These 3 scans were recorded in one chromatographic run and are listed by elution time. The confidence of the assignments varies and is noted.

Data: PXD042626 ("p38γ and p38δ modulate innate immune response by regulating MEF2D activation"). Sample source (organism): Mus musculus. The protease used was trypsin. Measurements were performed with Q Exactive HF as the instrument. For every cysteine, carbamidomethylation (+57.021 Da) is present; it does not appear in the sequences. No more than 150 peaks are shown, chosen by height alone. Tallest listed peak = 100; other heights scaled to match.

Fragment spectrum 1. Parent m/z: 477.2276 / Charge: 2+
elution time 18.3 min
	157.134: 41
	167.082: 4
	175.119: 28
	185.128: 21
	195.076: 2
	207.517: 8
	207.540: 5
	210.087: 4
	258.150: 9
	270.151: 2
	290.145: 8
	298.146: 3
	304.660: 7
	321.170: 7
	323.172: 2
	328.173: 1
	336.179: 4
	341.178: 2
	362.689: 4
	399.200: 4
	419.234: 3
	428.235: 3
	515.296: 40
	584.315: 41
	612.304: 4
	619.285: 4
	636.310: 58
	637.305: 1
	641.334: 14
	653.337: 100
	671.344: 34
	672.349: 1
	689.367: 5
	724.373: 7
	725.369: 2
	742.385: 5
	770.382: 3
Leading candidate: LASS(ph)PKDR (confident)
PTMs: phosphorylation on S4
Calculated monoisotopic mass: 952.4379 Da
Mass error: +2.9 ppm
Intensity explained: 49%
Assignments:
- y1, 175.119
- y2, 290.145
- y4, 515.296
- y4++, 258.150
- b2, 185.128
- y5-H3PO4, 584.315
- y6-H3PO4, 671.344
- y6-H3PO4++, 336.179
- y7-H3PO4, 742.385
- b4-H3PO4, 341.178
- a2, 157.134
- prec-H3PO4++, 428.235
- y6-H3PO4 M+1, 672.349

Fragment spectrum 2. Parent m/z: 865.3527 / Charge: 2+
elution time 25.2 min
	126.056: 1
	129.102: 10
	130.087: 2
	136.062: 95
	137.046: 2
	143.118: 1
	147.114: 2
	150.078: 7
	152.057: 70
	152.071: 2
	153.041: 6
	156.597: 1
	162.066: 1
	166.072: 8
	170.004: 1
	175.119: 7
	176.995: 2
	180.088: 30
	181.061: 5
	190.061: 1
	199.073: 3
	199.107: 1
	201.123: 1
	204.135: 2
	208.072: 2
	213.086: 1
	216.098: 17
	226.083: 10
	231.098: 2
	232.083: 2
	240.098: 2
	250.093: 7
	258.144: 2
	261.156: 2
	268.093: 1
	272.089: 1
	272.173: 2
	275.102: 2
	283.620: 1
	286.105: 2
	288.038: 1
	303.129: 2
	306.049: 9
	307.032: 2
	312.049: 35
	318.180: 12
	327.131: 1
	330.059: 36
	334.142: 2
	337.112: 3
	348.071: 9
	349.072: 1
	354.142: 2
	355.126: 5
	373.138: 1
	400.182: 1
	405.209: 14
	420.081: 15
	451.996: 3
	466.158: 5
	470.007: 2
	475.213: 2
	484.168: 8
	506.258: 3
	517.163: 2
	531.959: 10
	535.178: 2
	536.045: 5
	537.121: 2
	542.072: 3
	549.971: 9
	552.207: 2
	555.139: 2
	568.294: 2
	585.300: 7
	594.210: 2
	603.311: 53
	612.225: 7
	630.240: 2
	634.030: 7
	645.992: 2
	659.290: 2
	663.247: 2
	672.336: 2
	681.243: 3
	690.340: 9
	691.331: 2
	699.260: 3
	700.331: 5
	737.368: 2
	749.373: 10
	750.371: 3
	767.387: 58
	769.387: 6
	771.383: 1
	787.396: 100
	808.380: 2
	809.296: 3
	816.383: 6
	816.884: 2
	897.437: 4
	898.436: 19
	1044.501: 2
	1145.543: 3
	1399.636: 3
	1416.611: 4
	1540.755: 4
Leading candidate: SQSS(ph)DTEQPSPTSGGGK (leaning); SQSSDT(ph)EQPSPTSGGGK (doubtful)
Assignments for the leading candidate:
- y1, 147.114
- y2, 204.135
- y3, 261.156
- y4, 318.180
- y5, 405.209
- y6, 506.258
- y7, 603.311
- y8, 690.340
- y9, 787.396
- y11, 1044.501
- y12, 1145.543
- b2, 216.098
- b3, 303.129
- y1-H2O, 129.102
- y1-NH3, 130.087
- y7-H2O, 585.300
- y8-H2O, 672.336
- y9-H2O, 769.387
- y10-H2O, 897.437
- y10-NH3, 898.436
- y15-H3PO4, 1416.611
- b2-NH3, 199.073
- b3-NH3, 286.105
- PTSGG internal, 400.182

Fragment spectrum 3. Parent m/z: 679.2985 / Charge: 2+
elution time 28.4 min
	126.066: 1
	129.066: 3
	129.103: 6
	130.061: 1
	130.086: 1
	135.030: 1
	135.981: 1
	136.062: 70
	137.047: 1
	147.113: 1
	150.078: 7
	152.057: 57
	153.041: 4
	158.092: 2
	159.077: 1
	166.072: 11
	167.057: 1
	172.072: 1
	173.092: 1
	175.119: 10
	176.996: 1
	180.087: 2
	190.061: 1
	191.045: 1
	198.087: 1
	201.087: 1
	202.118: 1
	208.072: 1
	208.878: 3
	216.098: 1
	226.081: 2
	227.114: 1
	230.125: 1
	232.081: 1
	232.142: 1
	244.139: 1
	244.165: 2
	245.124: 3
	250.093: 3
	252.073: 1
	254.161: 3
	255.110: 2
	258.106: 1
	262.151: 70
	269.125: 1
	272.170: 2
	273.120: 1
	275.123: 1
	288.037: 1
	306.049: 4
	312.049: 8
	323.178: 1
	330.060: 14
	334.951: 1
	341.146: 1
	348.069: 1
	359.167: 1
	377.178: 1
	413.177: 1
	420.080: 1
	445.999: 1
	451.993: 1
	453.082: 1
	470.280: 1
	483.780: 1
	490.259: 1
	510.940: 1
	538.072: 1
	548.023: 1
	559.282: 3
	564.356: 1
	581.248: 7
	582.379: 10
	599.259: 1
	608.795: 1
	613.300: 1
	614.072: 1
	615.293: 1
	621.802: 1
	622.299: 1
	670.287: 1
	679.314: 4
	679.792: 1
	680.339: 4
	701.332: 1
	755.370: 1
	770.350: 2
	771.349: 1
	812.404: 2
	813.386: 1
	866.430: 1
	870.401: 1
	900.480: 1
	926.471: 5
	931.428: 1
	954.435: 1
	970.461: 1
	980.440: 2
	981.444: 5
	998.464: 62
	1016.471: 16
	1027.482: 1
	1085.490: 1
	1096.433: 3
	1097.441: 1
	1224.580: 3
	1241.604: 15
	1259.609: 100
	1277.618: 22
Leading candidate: GASGGTGGRS(ph)LDSR (confident)
PTMs: phosphorylation on S10
Calculated monoisotopic mass: 1356.5783 Da
Mass error: +3.0 ppm
Intensity explained: 28%
Assignments:
- y1, 175.119
- y2, 262.151
- y3, 377.178
- y4, 490.259
- b2, 129.066
- b3, 216.098
- b4, 273.120
- b9, 701.332
- b12, 1096.433
- y1-NH3, 158.092
- y2-H2O, 244.139
- y2-NH3, 245.124
- y3-H2O, 359.167
- y5-H3PO4, 559.282
- b3-H2O, 198.087
- b4-H2O, 255.110
- b6-H2O, 413.177
- b10-H3PO4, 770.350
- b12-H3PO4, 998.464
- prec-H2O++, 670.287
- b10-H3PO4 M+1, 771.349
- b12 M+1, 1097.441